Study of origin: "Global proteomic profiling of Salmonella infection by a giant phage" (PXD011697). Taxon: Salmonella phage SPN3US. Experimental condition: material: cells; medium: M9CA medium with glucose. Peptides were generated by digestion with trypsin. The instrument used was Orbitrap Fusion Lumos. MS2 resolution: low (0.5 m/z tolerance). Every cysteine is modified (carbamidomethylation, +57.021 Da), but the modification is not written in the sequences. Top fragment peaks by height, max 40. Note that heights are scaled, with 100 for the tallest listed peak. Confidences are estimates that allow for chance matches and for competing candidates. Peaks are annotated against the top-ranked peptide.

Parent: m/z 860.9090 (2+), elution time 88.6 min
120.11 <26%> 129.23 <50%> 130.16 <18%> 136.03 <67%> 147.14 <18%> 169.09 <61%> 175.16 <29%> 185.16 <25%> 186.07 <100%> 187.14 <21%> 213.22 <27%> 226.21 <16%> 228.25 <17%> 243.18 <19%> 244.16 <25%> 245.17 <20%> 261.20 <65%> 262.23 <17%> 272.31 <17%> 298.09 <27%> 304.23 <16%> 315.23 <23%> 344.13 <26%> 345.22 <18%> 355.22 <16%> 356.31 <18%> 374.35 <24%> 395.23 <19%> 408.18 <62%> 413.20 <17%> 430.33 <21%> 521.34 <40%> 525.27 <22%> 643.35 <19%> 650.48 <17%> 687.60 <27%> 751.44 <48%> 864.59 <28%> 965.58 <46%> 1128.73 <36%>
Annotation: 120.11: F immonium | 129.23: y1-H2O | 136.03: Y immonium | 147.14: y1 | 169.09: b2-NH3 | 186.07: b2 | 243.18: y2-H2O | 244.16: y2-NH3 | 261.20: y2 | 298.09: b3-NH3 | 315.23: b3 | 408.18: y3 | 413.20: b4-NH3 | 430.33: b4 | 521.34: y4 | 650.48: y5 | 751.44: y6 | 864.59: y7 | 965.58: y8 | 1128.73: y9
Top candidate: GQEDYYTITELFNK
Conf.: 99%
Modifications: none | Precursor error: +2.5 ppm | Backbone bonds with an ion: 12 of 13 | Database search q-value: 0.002 | Neutral mass: 1719.803 Da | Residues whose order the peaks leave open: G1-Q2